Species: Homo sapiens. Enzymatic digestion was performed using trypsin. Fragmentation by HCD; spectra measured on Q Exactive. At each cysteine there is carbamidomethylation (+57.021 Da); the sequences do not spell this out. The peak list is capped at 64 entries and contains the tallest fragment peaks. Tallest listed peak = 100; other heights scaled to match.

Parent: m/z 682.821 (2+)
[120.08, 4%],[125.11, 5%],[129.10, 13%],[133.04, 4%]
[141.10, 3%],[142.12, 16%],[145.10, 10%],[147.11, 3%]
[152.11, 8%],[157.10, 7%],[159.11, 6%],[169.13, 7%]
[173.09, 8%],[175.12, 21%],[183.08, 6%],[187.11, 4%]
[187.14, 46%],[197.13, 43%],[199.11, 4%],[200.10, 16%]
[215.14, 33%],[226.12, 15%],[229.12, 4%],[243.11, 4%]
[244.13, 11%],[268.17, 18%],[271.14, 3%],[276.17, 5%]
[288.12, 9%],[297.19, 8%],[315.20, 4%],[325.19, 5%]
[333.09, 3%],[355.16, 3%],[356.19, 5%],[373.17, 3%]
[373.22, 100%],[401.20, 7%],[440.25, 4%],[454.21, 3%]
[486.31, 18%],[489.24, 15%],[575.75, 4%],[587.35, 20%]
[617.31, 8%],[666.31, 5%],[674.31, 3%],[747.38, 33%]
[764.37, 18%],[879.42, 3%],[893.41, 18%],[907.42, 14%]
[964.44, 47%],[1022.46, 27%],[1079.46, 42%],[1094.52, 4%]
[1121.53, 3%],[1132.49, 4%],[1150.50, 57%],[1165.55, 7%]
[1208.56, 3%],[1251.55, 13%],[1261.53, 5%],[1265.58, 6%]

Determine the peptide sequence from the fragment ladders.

The precursor's neutral mass is 1363.627 Da, given m/z 682.821 and charge 2+.

y series, C-terminal end first, starting from the mass of water plus a proton (19.018):
y1 175.12: +156.10 = R
y2 276.17: +101.05 = T
y3 373.22: +97.05 = P
y4 486.31: +113.09 = L/I
y5 587.35: +101.04 = T
y6 747.38: +160.03 = C(+57.02)
y7 907.42: +160.04 = C(+57.02)
y8 964.44: +57.02 = G
y9 1079.46: +115.02 = D
y10 1150.50: +71.04 = A
y11 1251.55: +101.05 = T
From the last y ion to the intact peptide (MH+): 113.08 = L/I

The b-ion series, read from the N-terminus, with a start of 1.007 (one proton):
b2 215.14: +214.13 = perhaps L/I + T (order unknown)
b 401.20: +186.06 = perhaps W, or A + D, or E + G (order unknown)

With a calculated mass of 1363.622 Da, LTADGCCTLPTR is the matched peptide. Telling L from I takes more than these masses.

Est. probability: 0.99
Explained peaks: imm C(cam) 133.04 | TA-CO internal 145.10 | TA internal 173.09 | y1 175.12 | a2 187.14 | b2-H2O 197.13 | PT internal 199.11 | b2 215.14 | b3-H2O 268.17 | y2 276.17 | TAD internal 288.12 | DGC internal 333.09 | y3-NH3 356.19 | y3 373.22 | b4 401.20 | y7 2+ 454.21 | y4 486.31 | y10 2+ 575.75 | y5 587.35 | y6 747.38 | y7 907.42 | y8 964.44 | y9 1079.46 | y10-H2O 1132.49 | y10 1150.50 | y11 1251.55